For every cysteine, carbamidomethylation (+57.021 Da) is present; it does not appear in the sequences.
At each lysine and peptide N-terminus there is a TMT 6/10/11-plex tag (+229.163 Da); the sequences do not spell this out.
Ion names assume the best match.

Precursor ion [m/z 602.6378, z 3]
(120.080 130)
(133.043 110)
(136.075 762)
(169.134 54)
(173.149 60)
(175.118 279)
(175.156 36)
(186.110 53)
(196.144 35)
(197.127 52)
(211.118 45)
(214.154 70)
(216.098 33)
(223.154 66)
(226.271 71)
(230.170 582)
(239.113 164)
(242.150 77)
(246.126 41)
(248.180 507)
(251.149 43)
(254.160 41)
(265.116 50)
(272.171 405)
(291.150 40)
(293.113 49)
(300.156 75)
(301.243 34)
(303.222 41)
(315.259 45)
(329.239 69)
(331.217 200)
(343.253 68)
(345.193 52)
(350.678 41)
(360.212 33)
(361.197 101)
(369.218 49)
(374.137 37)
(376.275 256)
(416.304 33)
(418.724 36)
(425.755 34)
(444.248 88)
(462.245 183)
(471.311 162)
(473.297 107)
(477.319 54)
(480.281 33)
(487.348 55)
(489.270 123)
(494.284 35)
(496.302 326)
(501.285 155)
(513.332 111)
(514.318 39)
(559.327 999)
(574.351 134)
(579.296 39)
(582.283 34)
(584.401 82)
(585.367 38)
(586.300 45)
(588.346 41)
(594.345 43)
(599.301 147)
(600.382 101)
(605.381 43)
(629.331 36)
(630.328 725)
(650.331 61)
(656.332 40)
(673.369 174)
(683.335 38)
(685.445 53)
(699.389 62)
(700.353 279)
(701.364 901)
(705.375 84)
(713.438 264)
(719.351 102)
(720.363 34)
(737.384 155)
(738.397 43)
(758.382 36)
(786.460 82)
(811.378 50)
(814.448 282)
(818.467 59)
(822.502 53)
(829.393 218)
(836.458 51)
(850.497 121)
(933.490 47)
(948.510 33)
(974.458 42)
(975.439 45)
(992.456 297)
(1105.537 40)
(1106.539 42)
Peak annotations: 175.12 is y1 | 361.20 is y2 | 462.25 is y3 | 599.30 is y4 | 300.16 is y4++ | 700.35 is y5 | 350.68 is y5++ | 829.39 is y6 | 992.46 is y7 | 1105.54 is y8 | 329.24 is b1 | 501.29 is b3 | 630.33 is b4 | 701.36 is b5 | 814.45 is b6 | 291.15 is y4-H2O++ | 811.38 is y6-H2O | 301.24 is a1 | 673.37 is a5 | 136.08 is imm(Y) | 230.17 is tag ion | 1106.54 is y8 iso1
Best match: VN(+0.98)GEAIYETHTWR 0.95
Modifications: deamidation on N2
Formula: C78[13C]4H121N20[15N]O25
Error: -1.7 ppm
Backbone bonds with an ion: 11 of 12
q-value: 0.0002
Organism: Homo sapiens
Observed mass: 1804.892 Da

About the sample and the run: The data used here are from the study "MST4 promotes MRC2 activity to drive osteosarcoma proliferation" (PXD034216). The sample material stems from Homo sapiens. Sample conditions: strain: SaOS-2; material: osteosarcoma cells; tmt mix: MST4 overexpression and empty vector control, three replicates each. Digestion of the proteins employed trypsin. Setup: Orbitrap Fusion, HCD.